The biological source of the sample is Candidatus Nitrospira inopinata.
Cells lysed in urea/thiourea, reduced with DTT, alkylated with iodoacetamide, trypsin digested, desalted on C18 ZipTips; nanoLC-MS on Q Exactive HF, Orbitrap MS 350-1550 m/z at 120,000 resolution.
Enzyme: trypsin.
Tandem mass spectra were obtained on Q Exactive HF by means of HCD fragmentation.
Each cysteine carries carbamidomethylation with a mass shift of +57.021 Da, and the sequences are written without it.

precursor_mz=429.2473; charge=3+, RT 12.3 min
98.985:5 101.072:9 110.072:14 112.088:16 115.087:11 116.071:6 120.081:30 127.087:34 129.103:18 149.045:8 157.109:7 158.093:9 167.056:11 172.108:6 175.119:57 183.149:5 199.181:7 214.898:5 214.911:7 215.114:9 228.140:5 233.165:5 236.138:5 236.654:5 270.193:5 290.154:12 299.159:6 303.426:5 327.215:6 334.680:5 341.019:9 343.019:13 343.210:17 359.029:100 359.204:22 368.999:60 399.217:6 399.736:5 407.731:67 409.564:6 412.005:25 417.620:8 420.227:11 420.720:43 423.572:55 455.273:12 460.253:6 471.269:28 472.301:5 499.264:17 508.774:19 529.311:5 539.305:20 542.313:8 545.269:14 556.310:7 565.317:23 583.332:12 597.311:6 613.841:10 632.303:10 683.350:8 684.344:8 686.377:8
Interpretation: RLGQQFGRPAR, very high, 99%
Monoisotopic mass: 1284.7163 Da
Precursor error: +2.9 ppm
Source protein: RNA polymerase sigma factor (rpoD, A0A0S4KSW0)
Location: 279-289
Measured neutral mass: 1284.720 Da
Residues whose order the peaks leave open: F6-R8, P9-A10
Peak assignments:
ion	m/z
immonium Q	101.072
immonium R-17	112.088
immonium F	120.081
b2-17(2+)	127.087
y1-18	157.109
y1-17	158.093
y3(2+)	172.108
y1	175.119
b4(2+)	228.140
b2	270.193
b3	327.215
y3	343.210
prec-17(3+)	423.572
b4	455.273
y9(2+)	508.774
y5-17	539.305
b10(2+)	556.310
y10(2+)	565.317
b5	583.332
y6-17	686.377